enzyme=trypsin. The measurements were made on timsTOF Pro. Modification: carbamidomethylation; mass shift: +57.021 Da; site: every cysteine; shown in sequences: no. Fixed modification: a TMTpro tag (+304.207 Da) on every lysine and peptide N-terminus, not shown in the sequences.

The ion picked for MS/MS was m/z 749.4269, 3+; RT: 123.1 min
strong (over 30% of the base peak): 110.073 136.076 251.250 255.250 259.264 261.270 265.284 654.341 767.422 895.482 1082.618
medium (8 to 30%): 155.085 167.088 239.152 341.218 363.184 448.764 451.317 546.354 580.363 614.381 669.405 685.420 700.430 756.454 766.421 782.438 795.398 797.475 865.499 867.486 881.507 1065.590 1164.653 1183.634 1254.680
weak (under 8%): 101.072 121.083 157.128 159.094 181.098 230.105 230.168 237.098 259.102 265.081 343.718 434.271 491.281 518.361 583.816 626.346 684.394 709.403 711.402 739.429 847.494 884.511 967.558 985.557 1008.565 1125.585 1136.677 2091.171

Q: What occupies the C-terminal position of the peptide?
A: Lysine (K)

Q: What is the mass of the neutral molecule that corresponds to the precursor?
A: 2245.259 Da, calculated as (m/z − 1.00728) × 3.

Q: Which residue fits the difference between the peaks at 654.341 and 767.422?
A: Spacing 113.081 -> leucine or isoleucine (L/I), residue mass 113.084.

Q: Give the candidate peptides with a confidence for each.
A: EGYLQIGVPTQAAYK, 0.99

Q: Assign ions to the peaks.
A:
101.072 imm(Q)
136.076 imm(Y)
451.317 y1
491.281 b2
614.381 y2
626.346 a3
654.341 b3
685.420 y3
739.429 y4-NH3
756.454 y4
767.422 b4
867.486 y5-NH3
884.511 y5
895.482 b5
967.558 y6-H2O
985.557 y6
1008.565 b6
1065.590 b7
1082.618 y7
1164.653 b8
Further peaks fit a co-eluting peptide: AGLPGFYDPCVGEEK/3 at m/z 749.73, with b3 546.354, y2 580.363, b5 700.430, y3 709.403, y4 766.421, b6 847.494, b8 1125.585